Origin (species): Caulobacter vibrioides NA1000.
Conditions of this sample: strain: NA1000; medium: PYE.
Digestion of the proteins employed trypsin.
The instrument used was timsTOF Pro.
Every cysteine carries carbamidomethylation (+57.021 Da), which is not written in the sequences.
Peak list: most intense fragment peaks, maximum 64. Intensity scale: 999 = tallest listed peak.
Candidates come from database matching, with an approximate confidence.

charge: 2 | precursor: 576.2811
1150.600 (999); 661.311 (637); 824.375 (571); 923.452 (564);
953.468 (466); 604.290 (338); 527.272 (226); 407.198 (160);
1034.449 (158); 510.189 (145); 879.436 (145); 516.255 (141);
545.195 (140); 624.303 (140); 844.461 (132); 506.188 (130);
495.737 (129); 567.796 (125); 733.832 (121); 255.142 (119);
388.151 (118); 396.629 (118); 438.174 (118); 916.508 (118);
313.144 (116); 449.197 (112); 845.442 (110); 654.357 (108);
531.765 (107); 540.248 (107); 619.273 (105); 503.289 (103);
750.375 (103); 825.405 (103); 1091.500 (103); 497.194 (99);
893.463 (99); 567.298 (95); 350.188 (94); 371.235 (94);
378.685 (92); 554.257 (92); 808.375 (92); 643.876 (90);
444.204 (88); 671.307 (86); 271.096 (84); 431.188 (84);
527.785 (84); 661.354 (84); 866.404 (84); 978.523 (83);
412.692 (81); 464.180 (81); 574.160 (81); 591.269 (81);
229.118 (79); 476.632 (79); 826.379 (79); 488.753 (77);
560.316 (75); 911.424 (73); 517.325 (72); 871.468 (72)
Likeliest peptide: VEVYGPESSGK (prob. 0.75)
Observed mass: 1150.548 Da
Peak labels:
ion	m/z
b2	229.118
y8++	412.692
y6	604.290
y7	661.311
y8	824.375
y9	923.452